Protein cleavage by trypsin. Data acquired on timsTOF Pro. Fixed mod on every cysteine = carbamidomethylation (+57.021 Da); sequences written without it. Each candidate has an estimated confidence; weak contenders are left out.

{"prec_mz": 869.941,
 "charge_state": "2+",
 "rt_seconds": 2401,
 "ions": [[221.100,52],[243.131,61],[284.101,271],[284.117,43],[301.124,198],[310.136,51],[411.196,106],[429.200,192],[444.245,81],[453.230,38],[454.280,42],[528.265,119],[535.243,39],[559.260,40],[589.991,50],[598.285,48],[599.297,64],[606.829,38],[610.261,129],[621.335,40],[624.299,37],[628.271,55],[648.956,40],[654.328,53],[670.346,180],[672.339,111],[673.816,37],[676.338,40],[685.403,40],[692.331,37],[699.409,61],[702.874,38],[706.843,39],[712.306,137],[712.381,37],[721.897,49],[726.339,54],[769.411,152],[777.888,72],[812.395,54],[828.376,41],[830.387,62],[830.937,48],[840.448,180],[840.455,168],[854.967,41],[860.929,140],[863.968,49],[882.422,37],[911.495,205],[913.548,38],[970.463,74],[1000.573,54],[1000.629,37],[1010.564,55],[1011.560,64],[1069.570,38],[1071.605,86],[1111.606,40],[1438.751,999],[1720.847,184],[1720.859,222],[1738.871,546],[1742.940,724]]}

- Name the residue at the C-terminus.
  Lysine, symbol K.

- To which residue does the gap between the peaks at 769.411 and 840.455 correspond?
  The gap comes to 71.044. The residue that fits is alanine (A), residue mass 71.037.

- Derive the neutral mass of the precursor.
  Neutral mass = 2 × (m/z − 1.00728) = 1737.867 Da.

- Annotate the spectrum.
  y4 at 454.280, y6 at 670.346, y7 at 769.411, y8 at 840.455, y9 at 911.495, y10 at 1010.564, y11 at 1111.606, y14 at 1438.751, b2 at 301.124, b5 at 628.271, b7 at 828.376, b9 at 970.463, b2-NH3 at 284.101, b5-H2O at 610.261, b6-NH3 at 712.306, parent-H2O(2+) at 860.929, parent at 1738.871, int. PTET at 429.200, int. PTETV at 528.265, int. PTETVA at 599.297, y10+i at 1011.560

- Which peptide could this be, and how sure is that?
  1. WNPTETVAAVTDLHGK	0.99

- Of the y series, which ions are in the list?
  y4, y6, y7, y8, y9, y10, y11 and y14.

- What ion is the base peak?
  That peak, m/z 1438.751, is y14: the last 14 residues (PTETVAAVTDLHGK), charge 1+.

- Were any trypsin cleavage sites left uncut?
  Missed sites: 0.